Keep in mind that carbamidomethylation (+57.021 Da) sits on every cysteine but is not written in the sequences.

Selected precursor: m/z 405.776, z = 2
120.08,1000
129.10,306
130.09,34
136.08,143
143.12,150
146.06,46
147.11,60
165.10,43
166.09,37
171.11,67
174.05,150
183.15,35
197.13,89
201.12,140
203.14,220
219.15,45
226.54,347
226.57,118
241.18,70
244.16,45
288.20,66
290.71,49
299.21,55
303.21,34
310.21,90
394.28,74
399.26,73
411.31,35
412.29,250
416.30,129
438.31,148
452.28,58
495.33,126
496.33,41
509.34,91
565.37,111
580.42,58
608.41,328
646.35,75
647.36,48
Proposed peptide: AVKIPVIA
ID confidence: fairly confident, 95%
Mods: none | Elemental formula: C39H71N9O9 | Matched intensity: 32% | Bonds covered: 5 of 7 | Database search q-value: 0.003 | Source protein: Enoyl-[acyl-carrier-protein] reductase FabK (fabK, A0ABX5QUX9) | Measured neutral mass: 809.537 Da | Residues whose order the peaks leave open: A1-V2, I7-A8
Matched peaks: 203.14 y2 | 399.26 y4 | 171.11 b2 | 299.21 b3 | 412.29 b4 | 509.34 b5 | 608.41 b6 | 394.28 b4-H2O | 143.12 a2 | 580.42 a6 | 310.21 int IPV | 438.31 int VKIP

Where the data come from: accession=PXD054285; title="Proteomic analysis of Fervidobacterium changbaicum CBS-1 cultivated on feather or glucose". The sample was taken from Fervidobacterium changbaicum. Comparative shotgun proteomics of the thermophilic bacterium Fervidobacterium changbaicum CBS-1 grown anaerobically on chicken feather or glucose as sole carbon source. Cellular proteome and exoproteome were analysed to find enzymes involved in feather keratin degradation. Sample details: strain: CBS-1; genome: CP026721. Enzymatic digestion was performed using trypsin. Acquisition was done on Orbitrap Exploris 480.